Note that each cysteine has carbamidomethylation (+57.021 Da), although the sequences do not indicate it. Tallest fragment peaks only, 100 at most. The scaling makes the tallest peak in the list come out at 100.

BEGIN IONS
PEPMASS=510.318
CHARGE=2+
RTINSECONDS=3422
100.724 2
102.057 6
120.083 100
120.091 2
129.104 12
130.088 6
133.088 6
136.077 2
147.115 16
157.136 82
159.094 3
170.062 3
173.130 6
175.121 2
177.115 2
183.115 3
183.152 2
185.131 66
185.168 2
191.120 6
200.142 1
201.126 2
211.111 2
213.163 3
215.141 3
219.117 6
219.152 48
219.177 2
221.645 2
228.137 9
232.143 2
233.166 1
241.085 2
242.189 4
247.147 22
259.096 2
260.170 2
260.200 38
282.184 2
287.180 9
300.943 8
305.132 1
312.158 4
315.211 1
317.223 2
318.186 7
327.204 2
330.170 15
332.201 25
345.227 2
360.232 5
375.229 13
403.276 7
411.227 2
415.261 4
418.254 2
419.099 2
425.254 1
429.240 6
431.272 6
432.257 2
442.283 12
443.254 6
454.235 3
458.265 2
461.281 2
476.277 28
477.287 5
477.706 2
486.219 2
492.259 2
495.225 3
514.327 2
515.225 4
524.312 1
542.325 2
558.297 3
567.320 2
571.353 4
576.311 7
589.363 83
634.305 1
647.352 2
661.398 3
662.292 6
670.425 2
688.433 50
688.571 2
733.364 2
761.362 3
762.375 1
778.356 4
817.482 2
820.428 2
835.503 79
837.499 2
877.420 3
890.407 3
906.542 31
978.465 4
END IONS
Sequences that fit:
* LAFVLTDLK (0.99)
Modified residues: none | Calculated monoisotopic mass: 1018.6063 Da | Backbone bonds with an ion: 8 of 8 | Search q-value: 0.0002
Annotated peaks:
| m/z | ion |
|---|---|
| 147.115 | y1 |
| 260.200 | y2 |
| 375.229 | y3 |
| 476.277 | y4 |
| 589.363 | y5 |
| 688.433 | y6 |
| 835.503 | y7 |
| 418.254 | y7(2+) |
| 906.542 | y8 |
| 185.131 | b2 |
| 332.201 | b3 |
| 431.272 | b4 |
| 129.104 | y1-H2O |
| 130.088 | y1-NH3 |
| 242.189 | y2-H2O |
| 458.265 | y4-H2O |
| 571.353 | y5-H2O |
| 670.425 | y6-H2O |
| 157.136 | a2 |
| 403.276 | a4 |
| 185.168 | VL-CO internal |
| 191.120 | AF-CO internal |
| 213.163 | VL internal |
| 215.141 | LT internal |
| 219.117 | AF internal |
| 219.152 | FV-CO internal |
| 247.147 | FV internal |
| 312.158 | LTD-H2O internal |
| 318.186 | AFV internal |
| 330.170 | LTD internal |
| 360.232 | FVL internal |
| 429.240 | VLTD internal |
| 443.254 | LTDL internal |
| 461.281 | FVLT internal |
| 120.083 | imm F |

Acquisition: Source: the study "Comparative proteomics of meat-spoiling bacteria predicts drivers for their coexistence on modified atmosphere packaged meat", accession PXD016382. Experimental condition: material: bacterial cells; medium: meat simulation medium; time: exponential growth phase. Enzymatic digestion was performed using trypsin. Fragmentation: HCD; instrument: Q Exactive HF-X.